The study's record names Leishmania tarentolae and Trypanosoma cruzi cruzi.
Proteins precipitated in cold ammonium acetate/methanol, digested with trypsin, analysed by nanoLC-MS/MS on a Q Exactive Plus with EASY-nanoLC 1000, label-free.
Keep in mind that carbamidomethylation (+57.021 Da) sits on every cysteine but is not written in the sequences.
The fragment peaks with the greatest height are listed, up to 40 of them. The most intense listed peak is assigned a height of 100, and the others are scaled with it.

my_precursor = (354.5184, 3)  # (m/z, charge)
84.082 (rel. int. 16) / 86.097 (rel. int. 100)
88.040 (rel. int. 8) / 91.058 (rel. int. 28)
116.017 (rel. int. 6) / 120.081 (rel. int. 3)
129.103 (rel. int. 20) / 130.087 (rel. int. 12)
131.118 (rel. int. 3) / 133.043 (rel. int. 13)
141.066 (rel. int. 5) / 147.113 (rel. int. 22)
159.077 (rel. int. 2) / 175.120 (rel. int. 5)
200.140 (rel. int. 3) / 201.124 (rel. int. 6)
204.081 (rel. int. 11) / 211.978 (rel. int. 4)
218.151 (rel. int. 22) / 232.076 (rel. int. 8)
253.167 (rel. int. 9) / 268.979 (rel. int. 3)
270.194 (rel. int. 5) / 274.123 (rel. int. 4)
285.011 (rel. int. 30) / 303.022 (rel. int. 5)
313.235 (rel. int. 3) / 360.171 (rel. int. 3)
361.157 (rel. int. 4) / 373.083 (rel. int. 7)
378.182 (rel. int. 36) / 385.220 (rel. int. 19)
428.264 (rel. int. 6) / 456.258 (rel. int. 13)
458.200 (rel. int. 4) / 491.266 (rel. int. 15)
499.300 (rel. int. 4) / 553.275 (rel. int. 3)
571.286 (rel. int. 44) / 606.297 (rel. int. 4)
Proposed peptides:
* LRDADLCAK | 99%
Mods: only the fixed ones | Intensity explained: 79% | Observed mass: 1060.533 Da | Order not shown by the fragments: L1-R2
Explained peaks: 84.082: immonium K-NH3, 86.097: immonium L/I, 88.040: immonium D, 129.103: y1-H2O, 130.087: y1-NH3, 133.043: immonium C(cam), 147.113: y1, 200.140: y2-H2O, 201.124: y2-NH3, 204.081: internal-CA-CO, 218.151: y2, 232.076: internal-CA, 253.167: b2-NH3, 270.194: b2, 274.123: internal-LC, 360.171: y3-H2O, 361.157: y3-NH3, 378.182: y3, 385.220: b3, 428.264: a4, 456.258: b4, 458.200: internal-RDAD, 491.266: y4, 553.275: b5-H2O, 571.286: b5, 606.297: y5